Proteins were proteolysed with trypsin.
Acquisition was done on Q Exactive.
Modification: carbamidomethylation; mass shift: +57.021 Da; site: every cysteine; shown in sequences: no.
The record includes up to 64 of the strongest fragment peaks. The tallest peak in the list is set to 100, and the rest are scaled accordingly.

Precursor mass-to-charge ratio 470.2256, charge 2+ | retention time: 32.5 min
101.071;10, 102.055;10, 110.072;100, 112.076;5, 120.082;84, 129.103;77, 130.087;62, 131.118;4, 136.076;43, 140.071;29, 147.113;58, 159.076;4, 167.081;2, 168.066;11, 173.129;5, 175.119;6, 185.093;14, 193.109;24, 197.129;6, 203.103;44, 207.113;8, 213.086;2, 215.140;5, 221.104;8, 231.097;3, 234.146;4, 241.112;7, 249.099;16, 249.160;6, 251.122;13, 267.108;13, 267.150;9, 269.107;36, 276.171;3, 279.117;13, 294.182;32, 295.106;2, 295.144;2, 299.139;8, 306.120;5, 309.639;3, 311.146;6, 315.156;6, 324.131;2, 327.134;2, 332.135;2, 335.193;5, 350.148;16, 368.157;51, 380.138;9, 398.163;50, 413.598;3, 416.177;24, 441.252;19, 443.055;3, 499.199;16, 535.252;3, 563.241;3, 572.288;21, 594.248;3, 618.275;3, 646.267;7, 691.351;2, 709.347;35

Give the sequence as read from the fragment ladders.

The 2+ precursor ion, m/z 470.2256, has neutral mass 938.437 Da.

y series from the C-terminal end, starting value H2O + H+ (19.018):
y1 147.113: +128.095 = K
y2 294.182: +147.069 = F
y3 441.252: +147.070 = F
y4 572.288: +131.036 = M
y5 709.347: +137.059 = H
Last y -> MH+ (whole peptide): 230.10 = possibly E + T, or M + V

b ladder, starting at 1.007 for a proton, read from the N-terminus:
b2 231.097: +230.090 = possibly E + T, or M + V
b3 368.157: +137.060 = H
b4 499.199: +131.042 = M
b5 646.267: +147.068 = F
MH+ less water exceeds the last b ion by 275.17, corresponding to possibly F + K

From these steps alone: [gap 230.090]HMFFK.

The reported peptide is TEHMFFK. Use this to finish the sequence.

The gap of 230.090 is TE, calculated 230.090.
Whole peptide: calculated 938.432 Da, measured 938.437.

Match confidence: 99%
What each peak is: 102.055 immonium E, 110.072 immonium H, 120.082 immonium F, 129.103 y1-H2O, 130.087 y1-NH3, 147.113 y1, 203.103 a2, 213.086 b2-H2O, 231.097 b2, 241.112 int. HM-CO, 249.099 int. EH-H2O, 251.122 int. MF-CO, 267.108 int. EH, 267.150 int. FF-CO, 269.107 int. HM, 276.171 y2-H2O, 279.117 int. MF, 294.182 y2, 295.144 int. FF, 350.148 b3-H2O, 368.157 b3, 416.177 int. HMF, 441.252 y3, 499.199 b4, 563.241 int. HMFF, 572.288 y4, 618.275 a5, 646.267 b5, 709.347 y5